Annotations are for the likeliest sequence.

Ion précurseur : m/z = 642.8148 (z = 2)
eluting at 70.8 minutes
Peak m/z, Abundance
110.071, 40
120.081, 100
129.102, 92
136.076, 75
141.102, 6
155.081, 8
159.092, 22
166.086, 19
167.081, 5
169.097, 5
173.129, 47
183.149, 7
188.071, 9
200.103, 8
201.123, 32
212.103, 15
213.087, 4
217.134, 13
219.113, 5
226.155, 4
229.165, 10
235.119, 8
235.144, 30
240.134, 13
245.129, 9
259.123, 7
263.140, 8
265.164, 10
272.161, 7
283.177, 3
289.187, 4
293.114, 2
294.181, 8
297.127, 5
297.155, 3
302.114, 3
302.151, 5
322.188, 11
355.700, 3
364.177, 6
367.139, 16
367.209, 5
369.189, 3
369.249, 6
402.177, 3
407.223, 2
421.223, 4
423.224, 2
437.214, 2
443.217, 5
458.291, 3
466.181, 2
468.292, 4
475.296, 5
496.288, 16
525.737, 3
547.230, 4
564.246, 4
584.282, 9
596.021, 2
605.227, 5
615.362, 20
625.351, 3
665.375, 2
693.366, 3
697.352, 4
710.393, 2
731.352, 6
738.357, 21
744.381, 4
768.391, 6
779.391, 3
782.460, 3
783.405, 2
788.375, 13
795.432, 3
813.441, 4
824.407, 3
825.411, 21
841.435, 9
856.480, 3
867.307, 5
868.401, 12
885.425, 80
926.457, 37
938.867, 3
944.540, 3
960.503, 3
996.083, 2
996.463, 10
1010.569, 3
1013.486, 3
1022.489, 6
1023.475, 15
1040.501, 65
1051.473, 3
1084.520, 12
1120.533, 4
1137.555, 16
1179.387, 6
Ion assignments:
- 166.086: y1 +F
- 297.127: y2 +M
- 697.352: y5 +RIM
- 768.391: y6 +A
- 825.411: y7 +G
- 926.457: y8 +T
- 1040.501: y9 +N
- 1137.555: y10 +P
- 245.129: b2 +FP
- 744.381: b7
- 1022.489: y9-H2O
- 1023.475: y9-NH3
- 1120.533: y10-NH3
- 364.177: b7-NH3++
- 217.134: a2
- 120.081: immonium F
Hits:
- FPNTGARIMMF (0.99)
PTMs: none | Elemental formula: C58H89N15O14S2 | Calculated monoisotopic mass: 1283.6155 Da | Share of listed intensity explained: 28% | Backbone bonds with an ion: 9 of 10 | Protein's organism: Homo sapiens | Precursor neutral mass: 1283.615 Da

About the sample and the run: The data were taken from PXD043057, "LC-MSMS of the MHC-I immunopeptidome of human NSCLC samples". The sample under study is from Homo sapiens. The sample: material: lung tumor tissue; clinical group: non-small cell lung carcinoma; extract: MHC class I immunoprecipitation (W6/32), eluted peptides. The samples were not digested with a protease. Acquired on orbitrap.